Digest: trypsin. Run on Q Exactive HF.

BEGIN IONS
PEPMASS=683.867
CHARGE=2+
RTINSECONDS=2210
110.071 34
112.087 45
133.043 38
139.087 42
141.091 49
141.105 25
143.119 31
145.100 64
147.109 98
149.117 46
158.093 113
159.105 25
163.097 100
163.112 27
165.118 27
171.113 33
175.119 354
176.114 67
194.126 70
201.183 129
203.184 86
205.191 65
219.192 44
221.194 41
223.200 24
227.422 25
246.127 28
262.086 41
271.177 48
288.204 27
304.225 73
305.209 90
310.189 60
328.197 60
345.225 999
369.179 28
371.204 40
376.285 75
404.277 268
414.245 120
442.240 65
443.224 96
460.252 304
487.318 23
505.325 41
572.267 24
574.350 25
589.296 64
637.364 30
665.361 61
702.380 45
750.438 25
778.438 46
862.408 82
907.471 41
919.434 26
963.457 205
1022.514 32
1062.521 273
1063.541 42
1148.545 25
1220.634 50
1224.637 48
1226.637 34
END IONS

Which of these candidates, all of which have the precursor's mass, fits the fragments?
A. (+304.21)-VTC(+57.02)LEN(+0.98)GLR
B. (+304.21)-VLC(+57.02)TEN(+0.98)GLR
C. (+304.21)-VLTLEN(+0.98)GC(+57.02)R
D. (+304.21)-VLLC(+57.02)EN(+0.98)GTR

The answer is A, (+304.21)-VTC(+57.02)LEN(+0.98)GLR. b and y ion matches: 13 for A, 10 for B, 3 for C and 3 for D.

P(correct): 0.99
Marked peaks: 175.119 (y1); 288.204 (y2); 345.225 (y3); 460.252 (y4); 589.296 (y5); 702.380 (y6); 862.408 (y7); 963.457 (y8); 404.277 (b1); 505.325 (b2); 665.361 (b3); 778.438 (b4); 1022.514 (b6); 158.093 (y1-NH3); 271.177 (y2-NH3); 328.197 (y3-NH3); 442.240 (y4-H2O); 443.224 (y4-NH3); 572.267 (y5-NH3); 487.318 (b2-H2O); 1062.521 (b7-NH3); 376.285 (a1); 637.364 (a3); 143.119 (internal GL-CO); 171.113 (internal GL); 262.086 (internal TC(+57.02)); 112.087 (imm. R-NH3); 133.043 (imm. C(cam))